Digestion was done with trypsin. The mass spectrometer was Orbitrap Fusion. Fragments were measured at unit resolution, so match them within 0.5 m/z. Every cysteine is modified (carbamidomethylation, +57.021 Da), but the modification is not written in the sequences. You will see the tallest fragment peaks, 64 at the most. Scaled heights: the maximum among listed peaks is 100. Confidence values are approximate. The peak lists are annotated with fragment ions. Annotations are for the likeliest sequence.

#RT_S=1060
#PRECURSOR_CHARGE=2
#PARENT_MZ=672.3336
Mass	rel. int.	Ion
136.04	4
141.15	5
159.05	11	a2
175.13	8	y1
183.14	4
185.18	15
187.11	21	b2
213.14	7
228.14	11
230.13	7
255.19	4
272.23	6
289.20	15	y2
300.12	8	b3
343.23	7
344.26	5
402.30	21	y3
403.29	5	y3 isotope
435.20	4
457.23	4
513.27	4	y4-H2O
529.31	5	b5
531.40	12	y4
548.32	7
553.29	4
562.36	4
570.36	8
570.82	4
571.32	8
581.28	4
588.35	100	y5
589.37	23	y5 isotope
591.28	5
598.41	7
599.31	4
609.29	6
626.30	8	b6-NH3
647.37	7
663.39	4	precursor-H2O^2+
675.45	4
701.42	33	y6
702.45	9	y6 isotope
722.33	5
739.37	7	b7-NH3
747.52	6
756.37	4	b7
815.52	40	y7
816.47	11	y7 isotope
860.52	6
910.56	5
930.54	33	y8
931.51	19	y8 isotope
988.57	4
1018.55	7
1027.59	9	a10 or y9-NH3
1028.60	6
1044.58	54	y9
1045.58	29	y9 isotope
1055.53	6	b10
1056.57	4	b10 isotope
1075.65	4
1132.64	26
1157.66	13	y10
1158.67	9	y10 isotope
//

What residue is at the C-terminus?
Arginine (R).

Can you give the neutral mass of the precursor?
The expression (m/z − 1.00728) × 2 evaluates to 1342.653 Da.

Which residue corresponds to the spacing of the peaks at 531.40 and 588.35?
The residue matching the gap of 56.95 is glycine (G), residue mass 57.02.

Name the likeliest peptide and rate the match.
GELNDNLGEINR - 99%

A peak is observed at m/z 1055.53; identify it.
The annotation at m/z 1055.53 is b10, which stands for the first 10 residues (GELNDNLGEI), charge 1+.

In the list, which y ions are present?
y1, y2, y3, y4, y5, y6, y7, y8, y9 and y10.